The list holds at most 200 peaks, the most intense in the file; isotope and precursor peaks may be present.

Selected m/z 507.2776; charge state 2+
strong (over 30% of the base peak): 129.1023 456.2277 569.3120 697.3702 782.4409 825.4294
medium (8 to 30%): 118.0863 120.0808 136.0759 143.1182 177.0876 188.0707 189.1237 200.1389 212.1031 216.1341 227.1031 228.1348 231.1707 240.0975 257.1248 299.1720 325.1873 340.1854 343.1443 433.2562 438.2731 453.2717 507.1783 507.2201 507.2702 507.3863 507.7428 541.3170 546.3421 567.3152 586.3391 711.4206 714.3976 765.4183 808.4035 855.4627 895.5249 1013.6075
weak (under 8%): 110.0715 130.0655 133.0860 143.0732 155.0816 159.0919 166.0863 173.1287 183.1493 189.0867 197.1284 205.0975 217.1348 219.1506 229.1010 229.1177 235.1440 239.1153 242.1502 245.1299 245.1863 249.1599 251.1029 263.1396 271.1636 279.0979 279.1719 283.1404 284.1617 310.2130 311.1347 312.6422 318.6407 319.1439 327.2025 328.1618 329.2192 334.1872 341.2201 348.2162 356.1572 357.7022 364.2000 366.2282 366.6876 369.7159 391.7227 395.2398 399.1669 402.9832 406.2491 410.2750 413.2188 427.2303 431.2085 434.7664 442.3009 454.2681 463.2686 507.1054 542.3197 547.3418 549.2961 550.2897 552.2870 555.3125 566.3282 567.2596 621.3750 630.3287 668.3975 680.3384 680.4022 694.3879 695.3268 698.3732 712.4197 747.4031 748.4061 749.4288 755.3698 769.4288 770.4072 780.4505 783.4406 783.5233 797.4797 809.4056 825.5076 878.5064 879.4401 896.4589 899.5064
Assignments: 118.0863 is y1; 189.1237 is y2; 229.1010 is b2; 343.1443 is b3; 456.2277 is b4; 569.3120 is b5; 697.3702 is b6; 825.4294 is b7; 896.4589 is b8; 299.1720 is y3-H2O; 427.2303 is y4-H2O; 552.2870 is b5-NH3; 680.3384 is b6-NH3; 808.4035 is b7-NH3; 879.4401 is b8-NH3; 541.3170 is a5; 325.1873 is internal-PNL; 328.1618 is internal-QQA; 341.2201 is internal-NLL; 438.2731 is internal-PNLL; 566.3282 is internal-PNLLQ; 694.3879 is internal-PNLLQQ; 542.3197 is a5 isotope; 698.3732 is b6 isotope; 809.4056 is b7-NH3 isotope
Best match: MPNLLQQAV
ID confidence: almost certain, 98%
Modifications: none
Molecular formula: C44H76N12O13S
Mass error: +3.1 ppm
Explained intensity: 35%
Source protein: Transcription factor Sp1 (SP1, P08047)
Residues: 228-236
Species: Homo sapiens
Neutral mass: 1012.541 Da
Order not fixed by the main ion series: M1-P2

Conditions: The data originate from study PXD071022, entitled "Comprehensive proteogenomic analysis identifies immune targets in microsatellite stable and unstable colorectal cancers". organism=Homo sapiens. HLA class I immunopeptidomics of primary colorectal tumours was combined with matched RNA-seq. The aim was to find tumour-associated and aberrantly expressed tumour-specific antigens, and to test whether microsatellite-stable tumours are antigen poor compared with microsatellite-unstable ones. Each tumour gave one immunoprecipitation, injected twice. Conditions of this sample: material: primary tumor tissue (colon); clinical group: colorectal adenocarcinoma; extract: HLA class I peptides (W6/32 immunoprecipitation). Digestion enzyme: none used. Source instrument: Orbitrap Ascend.